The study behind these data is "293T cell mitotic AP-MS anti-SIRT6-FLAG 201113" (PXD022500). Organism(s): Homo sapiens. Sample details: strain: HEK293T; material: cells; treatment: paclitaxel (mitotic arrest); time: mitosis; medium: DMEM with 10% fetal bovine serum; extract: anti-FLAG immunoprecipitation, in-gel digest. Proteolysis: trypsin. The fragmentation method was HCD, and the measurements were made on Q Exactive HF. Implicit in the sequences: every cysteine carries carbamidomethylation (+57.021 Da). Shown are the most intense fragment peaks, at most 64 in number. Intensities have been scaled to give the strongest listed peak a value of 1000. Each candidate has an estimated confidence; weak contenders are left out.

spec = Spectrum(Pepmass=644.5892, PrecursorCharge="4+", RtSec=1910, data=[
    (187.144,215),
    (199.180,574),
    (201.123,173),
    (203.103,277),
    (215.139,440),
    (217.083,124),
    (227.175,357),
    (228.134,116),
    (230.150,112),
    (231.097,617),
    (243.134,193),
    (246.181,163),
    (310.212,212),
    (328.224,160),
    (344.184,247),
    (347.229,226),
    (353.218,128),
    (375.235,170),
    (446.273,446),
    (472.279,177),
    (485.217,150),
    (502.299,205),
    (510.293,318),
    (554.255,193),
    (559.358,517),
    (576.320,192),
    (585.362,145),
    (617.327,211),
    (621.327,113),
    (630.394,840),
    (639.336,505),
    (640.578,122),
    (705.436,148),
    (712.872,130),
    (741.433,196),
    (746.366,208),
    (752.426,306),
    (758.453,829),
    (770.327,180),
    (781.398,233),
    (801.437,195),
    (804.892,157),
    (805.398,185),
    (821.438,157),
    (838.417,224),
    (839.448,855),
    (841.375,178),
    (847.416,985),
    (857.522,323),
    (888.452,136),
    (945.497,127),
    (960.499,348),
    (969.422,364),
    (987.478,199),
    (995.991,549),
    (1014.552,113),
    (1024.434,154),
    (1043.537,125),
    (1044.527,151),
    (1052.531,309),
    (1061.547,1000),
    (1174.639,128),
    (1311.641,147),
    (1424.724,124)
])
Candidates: {"KTEIISEVNHLDNDKSIEYTVK": "99%"}
Mods: none; Chemical formula: C112H183N29O40; Precursor error: +3.9 ppm; Cleavages seen: 15 of 21; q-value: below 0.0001; Protein match: Shugoshin 2 (SGO2, Q562F6); Observed mass: 2574.328 Da
Peak assignments:
- 230.150: b2
- 246.181: y2
- 344.184: internal TEI
- 347.229: y3
- 472.279: b4
- 510.293: y4
- 585.362: b5
- 621.327: y5-H2O
- 639.336: y5
- 712.872: y12++
- 752.426: y6
- 781.398: y13++
- 801.437: b7
- 804.892: b14++
- 805.398: b14++ 13C
- 821.438: y7-H2O
- 838.417: y14++
- 839.448: y7
- 960.499: b17-NH3++
- 987.478: y17-NH3++
- 995.991: y17++
- 1014.552: b9
- 1043.537: y18-H2O++
- 1052.531: y18++
- 1311.641: y11
- 1424.724: y12